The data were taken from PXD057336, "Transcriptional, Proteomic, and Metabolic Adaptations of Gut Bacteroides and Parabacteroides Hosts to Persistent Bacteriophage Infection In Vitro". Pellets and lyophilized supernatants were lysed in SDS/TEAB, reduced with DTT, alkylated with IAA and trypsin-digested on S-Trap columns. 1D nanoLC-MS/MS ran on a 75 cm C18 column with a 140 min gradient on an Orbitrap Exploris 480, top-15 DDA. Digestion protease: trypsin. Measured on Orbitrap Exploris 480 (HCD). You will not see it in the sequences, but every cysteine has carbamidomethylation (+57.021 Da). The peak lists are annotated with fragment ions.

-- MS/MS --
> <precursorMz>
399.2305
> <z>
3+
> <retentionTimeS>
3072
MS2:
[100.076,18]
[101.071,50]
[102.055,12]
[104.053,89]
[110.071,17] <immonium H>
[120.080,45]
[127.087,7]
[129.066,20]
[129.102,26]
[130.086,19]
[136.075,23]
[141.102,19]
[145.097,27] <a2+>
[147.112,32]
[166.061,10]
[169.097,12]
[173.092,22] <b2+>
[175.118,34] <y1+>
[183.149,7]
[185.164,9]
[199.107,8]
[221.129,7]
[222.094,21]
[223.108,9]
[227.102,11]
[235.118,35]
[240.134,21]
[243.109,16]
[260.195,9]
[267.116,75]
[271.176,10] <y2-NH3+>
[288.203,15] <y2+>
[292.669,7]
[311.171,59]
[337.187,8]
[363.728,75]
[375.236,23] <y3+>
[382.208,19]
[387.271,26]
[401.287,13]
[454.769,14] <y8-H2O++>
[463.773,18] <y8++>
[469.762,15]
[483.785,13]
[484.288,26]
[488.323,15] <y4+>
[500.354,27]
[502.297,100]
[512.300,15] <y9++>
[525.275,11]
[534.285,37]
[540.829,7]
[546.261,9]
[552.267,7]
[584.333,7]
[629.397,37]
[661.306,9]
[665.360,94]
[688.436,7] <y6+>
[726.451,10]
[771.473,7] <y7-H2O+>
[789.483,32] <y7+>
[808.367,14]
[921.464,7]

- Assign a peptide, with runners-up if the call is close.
  ATPHTSILSLR - 0.99
Likely interfering peptide: APEVILR, charge 2, m/z 399.25; its peaks: b2+ 169.10, y3+ 401.29, y4+ 500.35, y5+ 629.40, y6+ 726.45